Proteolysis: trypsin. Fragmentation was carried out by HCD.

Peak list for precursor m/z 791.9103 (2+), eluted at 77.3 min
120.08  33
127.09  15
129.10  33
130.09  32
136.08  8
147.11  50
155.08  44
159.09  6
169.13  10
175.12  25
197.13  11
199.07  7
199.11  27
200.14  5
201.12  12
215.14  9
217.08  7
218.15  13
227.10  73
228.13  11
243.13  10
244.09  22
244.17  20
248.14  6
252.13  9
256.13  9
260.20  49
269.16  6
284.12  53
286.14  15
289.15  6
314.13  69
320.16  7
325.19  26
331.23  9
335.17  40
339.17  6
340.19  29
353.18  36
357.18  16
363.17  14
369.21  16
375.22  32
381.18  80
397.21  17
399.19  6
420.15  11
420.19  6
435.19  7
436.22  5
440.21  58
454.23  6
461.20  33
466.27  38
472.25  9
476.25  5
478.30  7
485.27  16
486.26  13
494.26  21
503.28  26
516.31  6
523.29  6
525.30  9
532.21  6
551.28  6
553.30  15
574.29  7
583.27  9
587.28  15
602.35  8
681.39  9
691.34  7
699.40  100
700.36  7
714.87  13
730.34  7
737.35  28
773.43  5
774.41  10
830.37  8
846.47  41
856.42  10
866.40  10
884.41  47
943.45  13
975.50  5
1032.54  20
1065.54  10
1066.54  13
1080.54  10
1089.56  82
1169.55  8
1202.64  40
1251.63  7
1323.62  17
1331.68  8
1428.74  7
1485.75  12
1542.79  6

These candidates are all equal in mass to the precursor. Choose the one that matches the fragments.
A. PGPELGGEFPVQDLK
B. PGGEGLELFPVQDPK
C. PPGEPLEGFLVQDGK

Final answer: A, PGPELGGEFPVQDLK. Ion matches (b and y): 23 for A, 6 for B and 7 for C.

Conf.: 0.99
Fragment ions: Imm-F 120.08; a2 127.09; y1-18 129.10; y1-17 130.09; y1 147.11; b2 155.08; internal PV-28 169.13; internal PV 197.13; internal PE-28 199.11; internal VQ-28 200.14; internal EL-28 215.14; internal PE 227.10; internal VQ 228.13; internal EL 243.13; internal QD 244.09; b3 252.13; y2 260.20; internal GPE 284.12; internal PVQ 325.19; internal PEL 340.19; a4 353.18; internal QDL 357.18; b4-18 363.17; y3 375.22; b4 381.18; internal GPEL 397.21; internal PVQD 440.21; internal PELGG 454.23; a5 466.27; internal FPVQ 472.25; b5-18 476.25; y4-18 485.27; y4-17 486.26; b5 494.26; y4 503.28; a6 523.29; b6 551.28; internal PVQDL 553.30; internal PELGGE 583.27; y5 602.35; y6-18 681.39; y6 699.40; y13^2 714.87; b8 737.35; y7 846.47; a9 856.42; b9-18 866.40; b9 884.41; y9 1032.54; b11 1080.54; y10 1089.56; y11 1202.64; b13 1323.62; y12 1331.68; y13 1428.74; y14 1485.75